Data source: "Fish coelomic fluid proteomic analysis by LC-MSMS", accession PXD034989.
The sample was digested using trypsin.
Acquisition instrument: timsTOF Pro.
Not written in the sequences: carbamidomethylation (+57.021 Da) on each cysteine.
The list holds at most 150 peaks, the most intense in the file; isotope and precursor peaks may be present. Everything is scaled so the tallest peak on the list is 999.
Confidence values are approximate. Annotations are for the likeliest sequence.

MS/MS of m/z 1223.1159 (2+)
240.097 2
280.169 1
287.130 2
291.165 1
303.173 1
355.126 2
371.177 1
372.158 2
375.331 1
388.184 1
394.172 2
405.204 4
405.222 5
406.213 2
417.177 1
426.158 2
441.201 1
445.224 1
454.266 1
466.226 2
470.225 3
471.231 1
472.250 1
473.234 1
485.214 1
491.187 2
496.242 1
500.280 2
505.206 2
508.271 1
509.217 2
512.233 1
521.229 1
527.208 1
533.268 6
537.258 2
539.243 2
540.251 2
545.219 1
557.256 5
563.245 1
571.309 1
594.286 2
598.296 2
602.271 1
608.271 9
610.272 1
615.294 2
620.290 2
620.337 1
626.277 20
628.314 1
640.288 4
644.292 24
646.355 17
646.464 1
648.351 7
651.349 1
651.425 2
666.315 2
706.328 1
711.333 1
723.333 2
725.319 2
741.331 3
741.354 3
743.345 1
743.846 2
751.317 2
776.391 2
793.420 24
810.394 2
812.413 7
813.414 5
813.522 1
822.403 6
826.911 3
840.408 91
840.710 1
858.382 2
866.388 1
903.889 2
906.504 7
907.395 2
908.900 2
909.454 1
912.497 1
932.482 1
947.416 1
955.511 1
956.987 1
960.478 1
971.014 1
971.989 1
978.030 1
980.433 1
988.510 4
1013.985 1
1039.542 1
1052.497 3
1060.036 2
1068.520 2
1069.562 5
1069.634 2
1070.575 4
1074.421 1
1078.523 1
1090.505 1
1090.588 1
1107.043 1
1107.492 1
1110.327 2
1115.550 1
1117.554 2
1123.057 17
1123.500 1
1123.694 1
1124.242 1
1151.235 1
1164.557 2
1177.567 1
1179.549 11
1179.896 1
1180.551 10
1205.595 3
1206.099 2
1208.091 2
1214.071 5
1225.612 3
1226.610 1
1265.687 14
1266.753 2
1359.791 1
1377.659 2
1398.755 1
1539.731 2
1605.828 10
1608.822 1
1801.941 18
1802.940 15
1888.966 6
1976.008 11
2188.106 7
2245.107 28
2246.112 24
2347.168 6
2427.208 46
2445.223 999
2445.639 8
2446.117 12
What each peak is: [(291.165, "y3"), (405.204, "y4"), (533.268, "y5"), (646.355, "y6"), (793.420, "y7"), (906.504, "y8"), (1069.562, "y9"), (1265.687, "y11"), (1605.828, "y14"), (1801.941, "y16"), (1888.966, "y17"), (1976.008, "y18"), (988.510, "y18^2"), (2188.106, "y20"), (2245.107, "y21"), (1123.057, "y21^2"), (470.225, "b5"), (557.256, "b6"), (644.292, "b7"), (840.408, "b9"), (1539.731, "b15"), (388.184, "y4-NH3"), (776.391, "y7-NH3"), (539.243, "b6-H2O"), (626.277, "b7-H2O"), (723.333, "b8-H2O"), (822.403, "b9-H2O"), (812.413, "a9"), (2445.223, "prec"), (471.231, "b5 M+1"), (813.414, "a9 M+1"), (1802.940, "y16 M+1"), (2246.112, "y21 M+1")]
Best hit: VTGPDSSPVPNEPVYLFLQNSGK 90%
PTMs: none
Formula: C110H169N27O36
Theoretical neutral mass: 2444.2224 Da
Explained intensity: 83%
Backbone bonds with an ion: 14 of 22
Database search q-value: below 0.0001
Neutral mass: 2444.217 Da
Order not shown by the fragments: V1-T2, P4-D5, P8-V9, P10-E12, P13-V14, S21-K23